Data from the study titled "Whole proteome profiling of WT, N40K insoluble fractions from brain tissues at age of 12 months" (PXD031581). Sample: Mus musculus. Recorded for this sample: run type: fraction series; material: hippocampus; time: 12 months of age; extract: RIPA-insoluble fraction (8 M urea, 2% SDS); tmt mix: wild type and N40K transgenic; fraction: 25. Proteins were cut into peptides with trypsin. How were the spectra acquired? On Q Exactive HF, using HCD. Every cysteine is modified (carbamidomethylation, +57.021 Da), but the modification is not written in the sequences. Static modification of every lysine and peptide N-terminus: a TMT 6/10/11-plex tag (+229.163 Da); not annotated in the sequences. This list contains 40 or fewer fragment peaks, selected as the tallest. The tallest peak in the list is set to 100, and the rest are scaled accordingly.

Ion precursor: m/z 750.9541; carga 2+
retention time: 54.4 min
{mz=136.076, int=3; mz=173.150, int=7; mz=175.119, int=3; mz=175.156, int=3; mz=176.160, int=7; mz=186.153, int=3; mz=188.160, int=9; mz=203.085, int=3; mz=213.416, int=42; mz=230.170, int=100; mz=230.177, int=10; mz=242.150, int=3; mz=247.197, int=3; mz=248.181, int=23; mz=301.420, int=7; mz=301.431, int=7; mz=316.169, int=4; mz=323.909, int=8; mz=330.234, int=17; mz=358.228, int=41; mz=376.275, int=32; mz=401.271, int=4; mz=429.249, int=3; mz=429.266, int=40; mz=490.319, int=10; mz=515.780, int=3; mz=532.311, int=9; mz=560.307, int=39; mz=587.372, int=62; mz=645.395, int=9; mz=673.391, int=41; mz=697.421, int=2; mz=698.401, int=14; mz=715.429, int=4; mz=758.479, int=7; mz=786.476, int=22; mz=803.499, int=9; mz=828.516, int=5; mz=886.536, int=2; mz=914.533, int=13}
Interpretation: QAMLLQPNK [almost certain]
Elemental formula: C61[13C]8H119N15[15N]2O17S
Error: +2.5 ppm
Intensity explained: 76%
Protein match: V-type proton ATPase subunit C 1 (Atp6v1c1, Q9Z1G3)
Position in protein: 317-325
Organism: Mus musculus
Precursor neutral mass: 1499.894 Da
Explained peaks:
{mz=136.076, int=3, ion=n/a; mz=173.150, int=7, ion=n/a; mz=175.119, int=3, ion=n/a; mz=175.156, int=3, ion=n/a; mz=176.160, int=7, ion=n/a; mz=186.153, int=3, ion=n/a; mz=188.160, int=9, ion=n/a; mz=203.085, int=3, ion=AM internal; mz=213.416, int=42, ion=n/a; mz=230.170, int=100, ion=whole tag; mz=230.177, int=10, ion=n/a; mz=242.150, int=3, ion=LQ internal; mz=247.197, int=3, ion=n/a; mz=248.181, int=23, ion=n/a; mz=301.420, int=7, ion=n/a; mz=301.431, int=7, ion=n/a; mz=316.169, int=4, ion=AML internal; mz=323.909, int=8, ion=n/a; mz=330.234, int=17, ion=a1; mz=358.228, int=41, ion=b1; mz=376.275, int=32, ion=y1; mz=401.271, int=4, ion=a2; mz=429.249, int=3, ion=n/a; mz=429.266, int=40, ion=b2; mz=490.319, int=10, ion=y2; mz=515.780, int=3, ion=n/a; mz=532.311, int=9, ion=a3; mz=560.307, int=39, ion=b3; mz=587.372, int=62, ion=y3; mz=645.395, int=9, ion=a4; mz=673.391, int=41, ion=b4; mz=697.421, int=2, ion=y4-H2O; mz=698.401, int=14, ion=y4-NH3; mz=715.429, int=4, ion=y4; mz=758.479, int=7, ion=a5; mz=786.476, int=22, ion=b5; mz=803.499, int=9, ion=n/a; mz=828.516, int=5, ion=y5; mz=886.536, int=2, ion=a6; mz=914.533, int=13, ion=b6}